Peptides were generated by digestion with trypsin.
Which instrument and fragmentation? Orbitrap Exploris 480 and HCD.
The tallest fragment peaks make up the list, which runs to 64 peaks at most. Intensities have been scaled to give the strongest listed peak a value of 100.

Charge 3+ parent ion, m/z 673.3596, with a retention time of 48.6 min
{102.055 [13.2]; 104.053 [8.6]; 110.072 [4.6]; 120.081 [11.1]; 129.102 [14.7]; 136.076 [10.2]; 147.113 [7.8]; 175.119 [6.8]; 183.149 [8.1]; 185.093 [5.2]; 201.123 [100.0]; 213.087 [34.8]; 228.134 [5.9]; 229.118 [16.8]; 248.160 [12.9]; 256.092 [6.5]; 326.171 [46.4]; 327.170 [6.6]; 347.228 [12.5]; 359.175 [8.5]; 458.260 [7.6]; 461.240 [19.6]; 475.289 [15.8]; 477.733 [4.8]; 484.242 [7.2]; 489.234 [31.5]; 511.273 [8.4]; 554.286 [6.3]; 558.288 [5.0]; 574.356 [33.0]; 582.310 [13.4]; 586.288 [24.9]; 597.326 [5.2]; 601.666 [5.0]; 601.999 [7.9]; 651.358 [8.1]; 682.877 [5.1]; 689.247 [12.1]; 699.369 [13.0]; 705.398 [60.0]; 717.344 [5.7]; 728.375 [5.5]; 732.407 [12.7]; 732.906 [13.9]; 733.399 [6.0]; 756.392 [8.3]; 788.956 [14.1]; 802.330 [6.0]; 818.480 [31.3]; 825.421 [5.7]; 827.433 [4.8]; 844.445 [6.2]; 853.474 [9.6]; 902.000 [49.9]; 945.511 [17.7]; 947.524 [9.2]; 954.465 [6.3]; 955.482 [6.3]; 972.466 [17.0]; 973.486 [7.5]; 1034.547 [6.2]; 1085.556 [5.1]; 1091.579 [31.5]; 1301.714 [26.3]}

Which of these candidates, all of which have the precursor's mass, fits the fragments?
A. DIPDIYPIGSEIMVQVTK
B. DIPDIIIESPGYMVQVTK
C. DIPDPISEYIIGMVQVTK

Choose A, DIPDIYPIGSEIMVQVTK. A count of matched b and y ions gives 16 for A, 10 for B and 8 for C.

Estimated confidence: almost certain, 99%
Labelled peaks: 201.123 = a2, 705.398 = y6, 326.171 = b3, 213.087 = PD internal, 574.356 = y5, 1091.579 = y10, 489.234 = PDIY internal, 818.480 = y7, 1301.714 = y12, 586.288 = PDIYP internal, 229.118 = b2, 475.289 = y4, 129.102 = y1-H2O, 102.055 = E immonium, 699.369 = PDIYPI internal, 248.160 = y2, 347.228 = y3, 136.076 = Y immonium, 947.524 = y8, 104.053 = M immonium, 359.175 = MVQ internal, 651.358 = y12(2+), 147.113 = y1, 458.260 = y4-NH3, 484.242 = PIGSE internal, 554.286 = b5, 1034.547 = y9, 228.134 = VQ internal, 717.344 = b6, 185.093 = PD-CO internal, 597.326 = PIGSEI internal